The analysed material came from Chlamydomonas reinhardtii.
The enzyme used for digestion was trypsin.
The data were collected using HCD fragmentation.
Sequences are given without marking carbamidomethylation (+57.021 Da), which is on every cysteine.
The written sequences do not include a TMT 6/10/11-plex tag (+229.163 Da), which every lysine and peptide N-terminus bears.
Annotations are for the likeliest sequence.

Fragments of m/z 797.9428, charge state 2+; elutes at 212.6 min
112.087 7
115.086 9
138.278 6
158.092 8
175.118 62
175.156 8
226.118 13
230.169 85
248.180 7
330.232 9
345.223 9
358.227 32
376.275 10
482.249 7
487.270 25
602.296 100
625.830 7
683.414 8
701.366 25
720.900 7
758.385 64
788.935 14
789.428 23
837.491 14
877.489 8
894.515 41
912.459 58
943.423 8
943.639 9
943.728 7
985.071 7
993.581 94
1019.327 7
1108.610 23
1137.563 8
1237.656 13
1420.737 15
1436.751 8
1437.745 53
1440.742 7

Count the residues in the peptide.
A total of 13 residues.

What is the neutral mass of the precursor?
Result 1593.871 Da; calc: (m/z − 1.00728) × 2.

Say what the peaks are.
602.296: b3
993.581: y10
230.169: cleaved tag
758.385: b5
175.118: y1
912.459: b7
894.515: y9
358.227: b1
487.270: b2
701.366: b4
789.428: prec-NH3++
1108.610: y11
788.935: prec-H2O++
837.491: y8
226.118: internal PQ
1237.656: y12
330.232: a1
345.223: y3
1137.563: b9
877.489: y9-NH3
158.092: y1-NH3
683.414: y6
112.087: imm R-NH3

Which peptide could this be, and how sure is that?
QEDVGPGPQLAVR 0.99

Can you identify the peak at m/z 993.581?
m/z 993.581: y10, the last 10 residues (VGPGPQLAVR), charge 1+.

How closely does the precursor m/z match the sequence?
Using the theoretical m/z of 797.9412, one obtains an error of +2.1 ppm.